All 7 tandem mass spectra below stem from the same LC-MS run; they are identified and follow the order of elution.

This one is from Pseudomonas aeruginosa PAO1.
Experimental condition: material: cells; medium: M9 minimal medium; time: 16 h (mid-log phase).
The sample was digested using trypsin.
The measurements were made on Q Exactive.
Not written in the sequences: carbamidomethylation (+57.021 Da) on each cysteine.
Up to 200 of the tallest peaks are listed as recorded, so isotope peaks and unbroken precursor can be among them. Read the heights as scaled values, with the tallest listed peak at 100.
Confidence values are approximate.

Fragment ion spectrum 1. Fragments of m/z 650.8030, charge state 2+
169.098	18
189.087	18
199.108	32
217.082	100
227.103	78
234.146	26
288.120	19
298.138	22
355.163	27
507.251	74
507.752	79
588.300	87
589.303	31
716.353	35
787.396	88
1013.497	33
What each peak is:
- y2+, 234.146
- y6+, 588.300
- y8+, 716.353
- y9+, 787.396
- y11+, 1013.497
- y11++, 507.251
- b2+, 217.082
- b3+, 288.120
- a2+, 189.087
- AP internal, 169.098
- PE-CO internal, 199.108
- PE internal, 227.103
- EAP internal, 298.138
- PEAG internal, 355.163
- y11++ M+1, 507.752
- y6+ M+1, 589.303
Likeliest peptide: SEAPEAGAPAADSK
Conf.: high, 90%

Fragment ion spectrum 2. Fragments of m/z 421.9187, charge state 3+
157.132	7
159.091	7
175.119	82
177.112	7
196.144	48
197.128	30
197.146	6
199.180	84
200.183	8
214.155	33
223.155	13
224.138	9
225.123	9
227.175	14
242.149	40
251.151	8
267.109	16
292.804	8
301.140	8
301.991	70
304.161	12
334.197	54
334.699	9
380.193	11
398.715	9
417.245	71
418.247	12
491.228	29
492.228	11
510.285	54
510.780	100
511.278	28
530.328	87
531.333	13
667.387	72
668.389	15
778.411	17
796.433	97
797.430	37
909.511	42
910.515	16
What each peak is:
- y1+, 175.119
- y2+, 304.161
- y3+, 417.245
- y4+, 530.328
- y5+, 667.387
- y5++, 334.197
- y6+, 796.433
- y6++, 398.715
- y7+, 909.511
- b2+, 227.175
- y6-H2O+, 778.411
- y8-H2O++, 510.285
- y8-NH3++, 510.780
- a2+, 199.180
- LQ-CO internal, 214.155
- HL-CO internal, 223.155
- LQ internal, 242.149
- HL internal, 251.151
- EH internal, 267.109
- IEH internal, 380.193
- a2+ M+1, 200.183
- y5++ M+1, 334.699
- y3+ M+1, 418.247
- y8-NH3++ M+1, 511.278
- y4+ M+1, 531.333
- y5+ M+1, 668.389
- y6+ M+1, 797.430
- y7+ M+1, 910.515
Likeliest peptide: LLQIEHLLER
Conf.: very high, 99%

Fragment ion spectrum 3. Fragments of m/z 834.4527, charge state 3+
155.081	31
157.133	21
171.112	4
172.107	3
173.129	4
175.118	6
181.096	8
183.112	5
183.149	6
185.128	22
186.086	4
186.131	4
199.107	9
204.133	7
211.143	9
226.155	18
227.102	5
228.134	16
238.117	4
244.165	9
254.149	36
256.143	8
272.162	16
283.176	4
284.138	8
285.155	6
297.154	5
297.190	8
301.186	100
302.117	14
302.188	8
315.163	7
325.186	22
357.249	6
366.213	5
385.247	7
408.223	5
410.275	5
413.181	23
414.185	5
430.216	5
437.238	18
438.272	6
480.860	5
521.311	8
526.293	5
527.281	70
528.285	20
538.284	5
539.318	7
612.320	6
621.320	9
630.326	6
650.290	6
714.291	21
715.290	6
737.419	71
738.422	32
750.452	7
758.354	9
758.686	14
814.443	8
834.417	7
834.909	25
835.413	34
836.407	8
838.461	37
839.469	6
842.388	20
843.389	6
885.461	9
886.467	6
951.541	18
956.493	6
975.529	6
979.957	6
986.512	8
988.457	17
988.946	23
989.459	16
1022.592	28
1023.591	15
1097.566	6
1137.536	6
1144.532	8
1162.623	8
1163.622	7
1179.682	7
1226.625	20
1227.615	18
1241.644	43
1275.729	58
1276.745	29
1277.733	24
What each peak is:
- y2+, 204.133
- y3+, 301.186
- y5+, 527.281
- y7+, 737.419
- y8+, 838.461
- y9+, 951.541
- y10+, 1022.592
- y13+, 1275.729
- b2+, 185.128
- b3+, 272.162
- b4+, 385.247
- b8+, 814.443
- b10+, 1097.566
- b11+, 1226.625
- y3-H2O+, 283.176
- y19-NH3++, 986.512
- b3-H2O+, 254.149
- b6-NH3++, 297.190
- b8-CH4SO+, 750.452
- b11-CH4SO+, 1162.623
- a2+, 157.133
- a3+, 244.165
- a4+, 357.249
- PG internal, 155.081
- VA internal, 171.112
- TP-H2O internal, 181.096
- PL-CO internal, 183.149
- TP internal, 199.107
- PL internal, 211.143
- KP internal, 226.155
- EP internal, 227.102
- GVA internal, 228.134
- PW-CO internal, 256.143
- PW internal, 284.138
- PGM(+15.99) internal, 302.117
- PGVA internal, 325.186
- PWE internal, 413.181
- PLPE internal, 437.238
- PGVAL internal, 438.272
- PGVALT internal, 539.318
- PGM(+15.99)PWE internal, 714.291
- b2+ M+1, 186.131
- y3+ M+1, 302.188
- PWE internal M+1, 414.185
- y5+ M+1, 528.285
- PGM(+15.99)PWE internal M+1, 715.290
- y7+ M+1, 738.422
- y8+ M+1, 839.469
- y10+ M+1, 1023.591
- b11-CH4SO+ M+1, 1163.622
Likeliest peptide: LASLKPGM(+15.99)PWEPGVALTPLPEPGK
Conf.: very high, 99%

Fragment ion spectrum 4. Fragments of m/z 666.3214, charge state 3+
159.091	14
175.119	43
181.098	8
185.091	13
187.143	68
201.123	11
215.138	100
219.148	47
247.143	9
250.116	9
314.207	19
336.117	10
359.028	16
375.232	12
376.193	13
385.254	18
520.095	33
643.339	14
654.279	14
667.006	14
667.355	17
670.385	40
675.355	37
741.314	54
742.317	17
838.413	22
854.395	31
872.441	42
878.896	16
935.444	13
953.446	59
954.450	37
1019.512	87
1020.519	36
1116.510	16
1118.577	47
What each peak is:
- y1+, 175.119
- y3+, 375.232
- y5+, 675.355
- y6+, 838.413
- y7+, 953.446
- y8+, 1116.510
- b2+, 247.143
- y7-H2O+, 935.444
- a2+, 219.148
- imm(W), 159.091
- y7+ M+1, 954.450
Likeliest peptide: VFATTPTYYDYNWTVR
Conf.: high, 90%

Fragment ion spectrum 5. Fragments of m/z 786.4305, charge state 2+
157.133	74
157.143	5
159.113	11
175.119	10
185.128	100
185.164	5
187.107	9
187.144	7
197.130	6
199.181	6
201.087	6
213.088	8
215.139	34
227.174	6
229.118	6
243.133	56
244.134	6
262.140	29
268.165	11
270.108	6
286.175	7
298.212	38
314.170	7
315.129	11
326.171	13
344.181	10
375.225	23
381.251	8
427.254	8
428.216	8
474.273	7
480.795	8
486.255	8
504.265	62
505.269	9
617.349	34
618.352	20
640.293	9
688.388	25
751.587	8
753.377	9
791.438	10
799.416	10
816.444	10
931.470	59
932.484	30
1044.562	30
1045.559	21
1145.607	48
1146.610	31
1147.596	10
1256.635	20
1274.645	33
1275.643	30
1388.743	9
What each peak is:
- y2+, 262.140
- y3+, 375.225
- y4+, 504.265
- y5+, 617.349
- y6+, 688.388
- y7+, 816.444
- y8+, 931.470
- y9+, 1044.562
- y10+, 1145.607
- y11+, 1274.645
- b2+, 185.128
- b3+, 298.212
- b4+, 427.254
- y4-H2O+, 486.255
- y7-NH3+, 799.416
- y11-H2O+, 1256.635
- a2+, 157.133
- TL-CO internal, 187.144
- TL-H2O internal, 197.130
- LL-CO internal, 199.181
- TL internal, 215.139
- LL internal, 227.174
- LD internal, 229.118
- LE internal, 243.133
- AIE internal, 314.170
- DQA internal, 315.129
- LET-H2O internal, 326.171
- LET internal, 344.181
- LDQA internal, 428.216
- LE internal M+1, 244.134
- y4+ M+1, 505.269
- y5+ M+1, 618.352
- y9+ M+1, 1045.559
- y10+ M+1, 1146.610
- y11+ M+1, 1275.643
Likeliest peptide: ALLETLDQAIELDK
Conf.: very high, 99%

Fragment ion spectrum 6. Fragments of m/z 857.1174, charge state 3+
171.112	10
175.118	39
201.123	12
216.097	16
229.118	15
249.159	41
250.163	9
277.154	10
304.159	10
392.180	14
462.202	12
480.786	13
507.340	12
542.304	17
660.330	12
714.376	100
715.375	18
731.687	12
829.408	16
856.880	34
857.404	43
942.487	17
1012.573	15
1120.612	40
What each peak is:
- y1+, 175.118
- y6+, 714.376
- y7+, 829.408
- y8+, 942.487
- b2+, 216.097
- b9+, 1012.573
- LD-CO internal, 201.123
- LD internal, 229.118
- y6+ M+1, 715.375
Likeliest peptide: TNLDKLVLDLETNGTLDPEEAIR
Conf.: high, 90%

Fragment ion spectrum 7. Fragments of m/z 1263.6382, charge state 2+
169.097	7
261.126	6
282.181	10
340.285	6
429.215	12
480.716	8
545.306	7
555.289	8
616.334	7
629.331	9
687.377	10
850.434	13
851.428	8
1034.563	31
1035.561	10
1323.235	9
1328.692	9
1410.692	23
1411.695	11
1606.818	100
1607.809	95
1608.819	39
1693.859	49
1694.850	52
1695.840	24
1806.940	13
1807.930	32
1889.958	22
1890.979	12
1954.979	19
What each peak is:
- y5+, 616.334
- y6+, 687.377
- y7+, 850.434
- y9+, 1034.563
- y12+, 1410.692
- y14+, 1606.818
- y15+, 1693.859
- y16+, 1806.940
- b6-H2O+, 555.289
- PA internal, 169.097
- LM(+15.99) internal, 261.126
- PAL internal, 282.181
- PALM(+15.99) internal, 429.215
- PALM(+15.99)LS internal, 629.331
- y9+ M+1, 1035.561
- y12+ M+1, 1411.695
- y14+ M+1, 1607.809
- y14+ M+2, 1608.819
- y15+ M+1, 1694.850
- y15+ M+2, 1695.840
Likeliest peptide: GSFPALM(+15.99)LSPVNFDALYAQEIAR
Conf.: high, 90%